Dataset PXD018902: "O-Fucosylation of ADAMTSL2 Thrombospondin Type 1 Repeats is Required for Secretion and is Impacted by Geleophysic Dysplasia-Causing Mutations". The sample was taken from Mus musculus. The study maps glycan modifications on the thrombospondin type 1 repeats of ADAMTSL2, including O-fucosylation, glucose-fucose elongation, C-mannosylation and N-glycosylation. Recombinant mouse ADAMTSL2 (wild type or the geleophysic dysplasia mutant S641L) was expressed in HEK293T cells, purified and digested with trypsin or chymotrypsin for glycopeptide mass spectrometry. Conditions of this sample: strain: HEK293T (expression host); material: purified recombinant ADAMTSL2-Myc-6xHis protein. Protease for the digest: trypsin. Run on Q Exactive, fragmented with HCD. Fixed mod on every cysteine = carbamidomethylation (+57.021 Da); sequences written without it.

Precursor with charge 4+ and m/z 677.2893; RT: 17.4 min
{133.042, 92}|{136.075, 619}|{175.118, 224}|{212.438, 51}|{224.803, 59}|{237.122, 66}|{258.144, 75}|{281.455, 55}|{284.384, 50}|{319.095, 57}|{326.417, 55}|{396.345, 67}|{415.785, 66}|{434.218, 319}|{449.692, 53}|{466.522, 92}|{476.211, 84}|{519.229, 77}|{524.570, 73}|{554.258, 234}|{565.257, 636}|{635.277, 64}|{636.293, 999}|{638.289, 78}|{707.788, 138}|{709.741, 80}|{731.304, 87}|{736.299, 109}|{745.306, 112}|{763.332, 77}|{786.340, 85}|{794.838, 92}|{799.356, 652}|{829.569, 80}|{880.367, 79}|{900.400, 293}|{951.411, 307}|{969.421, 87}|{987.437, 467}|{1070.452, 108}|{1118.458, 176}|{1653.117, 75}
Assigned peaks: y1 +R at 175.118; y3 +CV at 434.218; y4 +M at 565.257; y5 +A at 636.293; y6 +Y at 799.356; y7 +T at 900.400; y8 +S at 987.437; y9 +M at 1118.458; b5 at 554.258; b8^2 +PCS at 449.692; b9 +A at 969.421; b10 +T at 1070.452; b14^2 at 745.306; b15^2 +V at 794.838; b8-H2O at 880.367; b9-H2O at 951.411; b13-H2O^2 at 707.788; b14-H2O^2 at 736.299; TGV internal at 258.144; C(cam) immonium at 133.042; Y immonium at 136.075
Candidate peptides:
- LSSHEPCSATCTTGVMSTYAMCVR (near certain)
Calculated mass: 2705.1376 Da; Mass error: -3.5 ppm; Bond coverage: 13 of 23; Protein match: ADAMTS-like protein 2 (Adamtsl2, Q7TSK7); Location: 576-599; Protein's organism: Mus musculus; Neutral mass: 2705.128 Da